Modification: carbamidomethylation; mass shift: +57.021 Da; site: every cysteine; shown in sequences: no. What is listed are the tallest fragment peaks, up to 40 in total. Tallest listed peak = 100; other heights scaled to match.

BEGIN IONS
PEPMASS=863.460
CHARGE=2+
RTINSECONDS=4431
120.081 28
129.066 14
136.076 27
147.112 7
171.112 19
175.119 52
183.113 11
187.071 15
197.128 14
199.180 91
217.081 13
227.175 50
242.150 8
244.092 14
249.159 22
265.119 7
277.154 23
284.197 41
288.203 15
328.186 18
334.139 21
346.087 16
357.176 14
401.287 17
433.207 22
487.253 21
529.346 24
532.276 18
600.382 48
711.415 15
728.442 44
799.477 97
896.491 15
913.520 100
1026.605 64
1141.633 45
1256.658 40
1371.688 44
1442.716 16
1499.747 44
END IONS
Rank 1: LLGADDDLNAQAQIIR (99%)
Matched intensity: 79%; Protein's organism: Saccharomyces cerevisiae; Cleavage: one end was not made by the enzyme; Stretches of unproven order: none
Identified fragments:
mz,ion
129.066,GA internal
171.112,LG internal
175.119,y1
187.071,AD internal
199.180,a2
227.175,b2
242.150,QI internal
244.092,GAD internal
284.197,b3
288.203,y2
346.087,DDD internal
357.176,LGAD internal
401.287,y3
529.346,y4
600.382,y5
711.415,y6-NH3
728.442,y6
799.477,y7
896.491,y8-NH3
913.520,y8
1026.605,y9
1141.633,y10
1256.658,y11
1371.688,y12
1442.716,y13
1499.747,y14

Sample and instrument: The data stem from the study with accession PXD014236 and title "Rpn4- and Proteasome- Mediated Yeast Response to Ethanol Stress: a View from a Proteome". Taxonomy: Saccharomyces cerevisiae. Experimental condition: medium: YPD. Protein cleavage by trypsin. Note that the instrument was Q Exactive HF.